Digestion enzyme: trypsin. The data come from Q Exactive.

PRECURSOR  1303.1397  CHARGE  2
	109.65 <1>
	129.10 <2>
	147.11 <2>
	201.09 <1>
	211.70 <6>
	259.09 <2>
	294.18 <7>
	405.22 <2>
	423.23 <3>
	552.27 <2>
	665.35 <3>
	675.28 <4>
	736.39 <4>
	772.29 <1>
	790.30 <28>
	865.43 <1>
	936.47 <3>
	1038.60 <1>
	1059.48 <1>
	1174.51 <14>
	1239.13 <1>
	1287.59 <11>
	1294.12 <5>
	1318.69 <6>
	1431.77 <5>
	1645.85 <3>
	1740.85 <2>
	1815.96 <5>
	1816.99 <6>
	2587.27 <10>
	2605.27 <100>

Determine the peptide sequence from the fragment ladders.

In neutral form, the 2+ precursor at m/z 1303.1397 has a mass of 2604.265 Da.

y ladder, read from the C-terminal end, beginning with water plus a proton (19.018):
y1 147.11: +128.09 = K
y2 294.18: +147.07 = F
y3 423.23: +129.05 = E
y4 552.27: +129.04 = E
y5 665.35: +113.08 = L/I
y6 736.39: +71.04 = A
y7 865.43: +129.04 = E
y8 936.47: +71.04 = A
y ion 1318.69: +382.22 = an unresolved gap
y ion 1431.77: +113.08 = L/I
y ion 1645.85: +214.08 = tentatively D + V, order unknown
y ion 1815.96: +170.11 = tentatively A + V, or G + L/I, order unknown
Mass difference, last y ion to MH+: 789.31 = an unresolved gap

b ions: N-terminus first, starting mass one proton (1.007):
b2 259.09: +258.08 = possibly E + E
b ion 675.28: +416.19 = an unresolved gap
b ion 790.30: +115.02 = possibly D
b ion 1059.48: +269.18 = tentatively L/I + R, order unknown
b ion 1174.51: +115.03 = D
b ion 1287.59: +113.08 = L/I
b ion 1740.85: +453.26 = an unresolved gap

Joining the ladders at b 1059.48 and y 1645.85: 99.05 = V

Sequence with mass gaps: {258.08}{416.19}{115.02}{170.11}VDL{382.22}AEALEEFK. Any L could be I.

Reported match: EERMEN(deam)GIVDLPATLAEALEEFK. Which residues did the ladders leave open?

258.08: EE, 258.085 by calculation
416.19: RME, 416.184 by calculation
115.02: N(deam), 115.027 by calculation
170.11: GI, 170.106 by calculation
382.22: PATL, 382.222 by calculation
Peptide mass: 2604.263 Da (calculated).

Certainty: confident, 99%
Peak labels: 129.10 -> y1-H2O; 147.11 -> y1; 201.09 -> internal AE; 259.09 -> b2; 294.18 -> y2; 405.22 -> y3-H2O; 423.23 -> y3; 552.27 -> y4; 665.35 -> y5; 675.28 -> b5; 736.39 -> y6; 772.29 -> b6-H2O; 790.30 -> b6; 865.43 -> y7; 936.47 -> y8; 1059.48 -> b9; 1174.51 -> b10; 1287.59 -> b11; 1294.12 -> prec-H2O++; 1318.69 -> y12; 1431.77 -> y13; 1645.85 -> y15; 1740.85 -> b16; 1815.96 -> y17; 2605.27 -> prec